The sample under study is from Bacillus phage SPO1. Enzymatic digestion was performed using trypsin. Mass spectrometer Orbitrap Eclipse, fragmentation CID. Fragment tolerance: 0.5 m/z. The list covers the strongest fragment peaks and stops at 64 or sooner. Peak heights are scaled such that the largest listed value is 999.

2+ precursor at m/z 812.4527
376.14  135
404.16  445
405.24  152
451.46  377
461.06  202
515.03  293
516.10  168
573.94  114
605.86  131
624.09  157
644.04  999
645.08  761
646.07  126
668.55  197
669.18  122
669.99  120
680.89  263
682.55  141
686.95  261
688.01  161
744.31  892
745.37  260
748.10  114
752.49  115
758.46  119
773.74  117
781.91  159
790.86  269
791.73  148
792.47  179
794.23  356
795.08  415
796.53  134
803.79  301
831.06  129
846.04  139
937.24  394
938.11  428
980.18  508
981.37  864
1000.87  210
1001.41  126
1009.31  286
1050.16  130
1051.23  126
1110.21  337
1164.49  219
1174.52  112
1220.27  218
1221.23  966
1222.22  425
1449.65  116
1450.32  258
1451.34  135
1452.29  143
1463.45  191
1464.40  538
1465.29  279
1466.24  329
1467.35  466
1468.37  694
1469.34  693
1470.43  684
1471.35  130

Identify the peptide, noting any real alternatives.
(tmtpro)-VGYGIADENLIR - good

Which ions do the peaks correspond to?
515.03 y4
644.04 y5
1220.27 y11
404.16 b1
461.06 b2
624.09 b3
794.23 b5
980.18 b7
1449.65 b11
376.14 a1
405.24 b1 iso1

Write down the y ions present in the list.
y4, y5 and y11.